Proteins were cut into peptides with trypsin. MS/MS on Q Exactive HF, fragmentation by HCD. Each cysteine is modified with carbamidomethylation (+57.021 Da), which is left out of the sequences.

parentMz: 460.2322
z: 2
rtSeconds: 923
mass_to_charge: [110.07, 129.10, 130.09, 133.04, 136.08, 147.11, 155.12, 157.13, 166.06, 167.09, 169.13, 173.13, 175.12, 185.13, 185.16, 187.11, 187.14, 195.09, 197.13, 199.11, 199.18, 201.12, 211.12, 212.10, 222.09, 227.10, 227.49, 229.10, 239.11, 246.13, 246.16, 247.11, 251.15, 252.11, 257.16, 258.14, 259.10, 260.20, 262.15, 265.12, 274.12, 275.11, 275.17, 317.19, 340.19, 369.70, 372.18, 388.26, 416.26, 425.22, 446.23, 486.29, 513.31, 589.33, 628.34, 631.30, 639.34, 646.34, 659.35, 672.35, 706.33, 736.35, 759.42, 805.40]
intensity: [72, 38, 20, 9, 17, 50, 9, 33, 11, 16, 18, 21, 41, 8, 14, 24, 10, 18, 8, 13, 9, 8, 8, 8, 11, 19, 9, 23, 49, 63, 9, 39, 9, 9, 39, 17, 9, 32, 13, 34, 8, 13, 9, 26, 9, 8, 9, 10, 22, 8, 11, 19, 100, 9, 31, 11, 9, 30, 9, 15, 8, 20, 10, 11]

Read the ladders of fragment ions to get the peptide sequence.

Given a precursor m/z of 460.2322 and a charge of 2+, the neutral mass equals 918.450 Da.

The y ladder begins at 19.018 (water plus a proton) and is read from the C-terminus:
y1 147.11: +128.09 = K
y2 275.17: +128.06 = Q
y3 388.26: +113.09 = L/I
y5 646.34: +258.08 = tentatively E + E
y6 759.42: +113.08 = L/I
MH+ minus the last y ion: 160.04 = C(+57.02)

Result: CL{258.08}LQK, incomplete where a mass is shown. Mass does not tell L from I, so L stands for either.

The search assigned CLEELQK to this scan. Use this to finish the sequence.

EE weighs 258.085, for the gap of 258.08.
Whole peptide: calculated 918.448 Da, measured 918.450.

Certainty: high
Annotated peaks: y1 +K at 147.11 | y2 +Q at 275.17 | y3 +L at 388.26 | y5 +EE at 646.34 | y6 +L at 759.42 | b2 +CL at 274.12 | y1-H2O at 129.10 | y1-NH3 at 130.09 | y2-H2O at 257.16 | y2-NH3 at 258.14 | y5-H2O at 628.34 | a1 at 133.04 | a2 at 246.13 | internal-LEE at 372.18